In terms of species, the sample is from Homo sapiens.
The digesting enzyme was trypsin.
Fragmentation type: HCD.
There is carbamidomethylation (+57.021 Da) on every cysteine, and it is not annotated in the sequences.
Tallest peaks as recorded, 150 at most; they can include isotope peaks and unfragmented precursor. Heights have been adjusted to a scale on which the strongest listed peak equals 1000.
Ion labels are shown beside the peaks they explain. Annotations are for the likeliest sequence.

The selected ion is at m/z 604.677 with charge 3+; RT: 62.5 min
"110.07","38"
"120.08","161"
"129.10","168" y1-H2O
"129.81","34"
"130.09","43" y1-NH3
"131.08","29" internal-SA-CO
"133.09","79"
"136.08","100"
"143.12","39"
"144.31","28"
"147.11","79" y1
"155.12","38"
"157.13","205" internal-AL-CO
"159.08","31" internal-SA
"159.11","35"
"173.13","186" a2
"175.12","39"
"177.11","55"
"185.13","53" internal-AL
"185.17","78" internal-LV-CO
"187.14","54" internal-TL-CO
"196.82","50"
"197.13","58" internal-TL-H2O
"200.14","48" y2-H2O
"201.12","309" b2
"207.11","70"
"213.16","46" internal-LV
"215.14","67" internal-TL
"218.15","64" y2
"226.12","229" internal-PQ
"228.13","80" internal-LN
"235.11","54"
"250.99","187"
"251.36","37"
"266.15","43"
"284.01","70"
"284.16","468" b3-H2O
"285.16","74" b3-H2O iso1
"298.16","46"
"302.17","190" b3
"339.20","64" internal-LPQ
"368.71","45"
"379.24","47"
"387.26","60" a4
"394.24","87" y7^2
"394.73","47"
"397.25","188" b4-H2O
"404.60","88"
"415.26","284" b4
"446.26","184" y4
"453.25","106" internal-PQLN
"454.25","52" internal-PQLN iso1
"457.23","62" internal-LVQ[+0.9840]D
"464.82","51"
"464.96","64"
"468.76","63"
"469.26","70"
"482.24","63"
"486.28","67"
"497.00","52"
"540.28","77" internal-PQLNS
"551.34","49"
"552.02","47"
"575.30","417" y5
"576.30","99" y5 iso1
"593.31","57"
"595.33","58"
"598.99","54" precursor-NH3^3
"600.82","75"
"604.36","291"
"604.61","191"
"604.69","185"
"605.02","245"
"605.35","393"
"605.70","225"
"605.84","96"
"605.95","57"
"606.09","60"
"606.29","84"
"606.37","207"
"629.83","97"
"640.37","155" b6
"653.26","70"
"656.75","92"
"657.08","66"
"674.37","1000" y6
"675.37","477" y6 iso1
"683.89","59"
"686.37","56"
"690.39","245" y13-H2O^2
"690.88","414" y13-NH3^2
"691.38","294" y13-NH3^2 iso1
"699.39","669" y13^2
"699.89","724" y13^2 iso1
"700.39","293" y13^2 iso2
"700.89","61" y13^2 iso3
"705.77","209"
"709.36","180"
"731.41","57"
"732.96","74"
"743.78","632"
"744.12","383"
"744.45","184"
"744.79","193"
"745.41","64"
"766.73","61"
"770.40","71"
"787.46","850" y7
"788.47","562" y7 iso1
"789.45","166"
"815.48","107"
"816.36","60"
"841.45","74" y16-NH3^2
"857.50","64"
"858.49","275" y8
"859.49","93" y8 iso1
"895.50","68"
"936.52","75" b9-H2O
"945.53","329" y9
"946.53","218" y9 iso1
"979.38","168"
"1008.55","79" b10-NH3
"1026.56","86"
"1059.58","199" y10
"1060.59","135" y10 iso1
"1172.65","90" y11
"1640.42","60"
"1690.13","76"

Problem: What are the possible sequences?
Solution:
- ISTLPQLNSALVQ[+0.9840]DLAK (confidence 99%)

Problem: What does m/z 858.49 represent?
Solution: The ion observed at m/z 858.49 is y8. It represents the last 8 residues (ALVQDLAK), charge 1+.

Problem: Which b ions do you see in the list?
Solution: b2, b3, b4 and b6.